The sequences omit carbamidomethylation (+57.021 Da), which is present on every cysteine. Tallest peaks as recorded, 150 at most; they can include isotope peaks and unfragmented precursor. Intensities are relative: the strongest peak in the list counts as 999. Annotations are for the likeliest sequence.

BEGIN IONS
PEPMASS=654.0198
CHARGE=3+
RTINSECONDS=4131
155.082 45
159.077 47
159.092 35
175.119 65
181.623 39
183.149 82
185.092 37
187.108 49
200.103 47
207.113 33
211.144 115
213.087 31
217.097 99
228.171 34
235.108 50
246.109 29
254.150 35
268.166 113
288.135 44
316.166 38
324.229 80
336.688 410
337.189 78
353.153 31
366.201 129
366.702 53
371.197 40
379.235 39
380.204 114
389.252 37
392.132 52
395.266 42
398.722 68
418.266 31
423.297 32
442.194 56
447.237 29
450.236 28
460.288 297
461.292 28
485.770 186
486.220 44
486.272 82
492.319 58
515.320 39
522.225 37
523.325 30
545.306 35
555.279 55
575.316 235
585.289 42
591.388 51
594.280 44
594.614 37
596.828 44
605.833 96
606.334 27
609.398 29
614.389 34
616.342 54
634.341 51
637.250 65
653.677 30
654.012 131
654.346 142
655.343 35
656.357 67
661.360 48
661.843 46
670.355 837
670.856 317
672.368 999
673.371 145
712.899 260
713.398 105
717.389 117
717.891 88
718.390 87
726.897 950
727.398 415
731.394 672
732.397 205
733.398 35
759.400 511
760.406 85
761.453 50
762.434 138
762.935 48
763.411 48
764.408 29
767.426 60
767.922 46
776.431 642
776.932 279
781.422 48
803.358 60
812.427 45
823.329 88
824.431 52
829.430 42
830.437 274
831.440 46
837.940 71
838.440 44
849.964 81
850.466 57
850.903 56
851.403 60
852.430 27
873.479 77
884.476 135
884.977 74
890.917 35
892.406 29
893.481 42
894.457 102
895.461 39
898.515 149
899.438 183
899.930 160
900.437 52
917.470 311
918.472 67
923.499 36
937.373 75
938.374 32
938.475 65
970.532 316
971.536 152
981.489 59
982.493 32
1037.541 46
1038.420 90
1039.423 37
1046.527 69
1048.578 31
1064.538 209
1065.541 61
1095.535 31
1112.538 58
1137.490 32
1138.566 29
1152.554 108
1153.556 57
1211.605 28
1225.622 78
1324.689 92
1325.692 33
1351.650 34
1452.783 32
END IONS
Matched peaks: 418.266 -> y4; 634.341 -> y6 +SE; 731.394 -> y7 +P; 366.201 -> y7^2; 894.457 -> y8 +Y; 981.489 -> y9 +S; 1095.535 -> y10 +N; 1152.554 -> y11 +G; 1351.650 -> y13 +AQ; 837.940 -> y16^2 +PLI; 187.108 -> b2 +VS; 609.398 -> b6; 829.430 -> y16-NH3^2; 268.166 -> b3-H2O; 591.388 -> b6-H2O; 1048.578 -> b11-H2O; 366.702 -> y7^2 13C; 732.397 -> y7 13C; 733.398 -> y7 13C2; 838.440 -> y16^2 13C; 895.461 -> y8 13C; 982.493 -> y9 13C; 1153.556 -> y11 13C
Proposed sequence: VSVPLIAQGNSYPSETAVK, 0.90
Elemental formula: C87H142N22O29; Calculated mass: 1959.0313 Da; Error: +3.2 ppm; Matched intensity: 13%; Bonds covered: 10 of 18; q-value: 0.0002; Precursor neutral mass: 1959.038 Da; Residues whose order the peaks leave open: V1-S2, P4-I6, A7-Q8, S14-E15, T16-K19
Likely co-fragmented peptide: KVTSVVFHPSQELVFSASPDATIR/4 at m/z 654.60, with 175.119 -> y1; 228.171 -> b2; 389.252 -> y3; 460.288 -> y4; 515.320 -> b5; 575.316 -> y5; 614.389 -> b6; 672.368 -> y6; 759.400 -> y7; 761.453 -> b7; 830.437 -> y8; 898.515 -> b8; 917.470 -> y9; 1064.538 -> y10; 1452.783 -> b13

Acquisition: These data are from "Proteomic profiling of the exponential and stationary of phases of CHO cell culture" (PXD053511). Sample source (organism): Cricetulus griseus. Conditions of this sample: strain: CHO-K1GS (non-antibody producing); material: cell pellet; medium: CD FortiCHO with 4 mM L-glutamine; treatment: cycloheximide before harvest; dose: 100 µg/ml for 5 min; time: 96 h (exponential phase). Digestion: trypsin. Acquisition: HCD on Orbitrap Eclipse.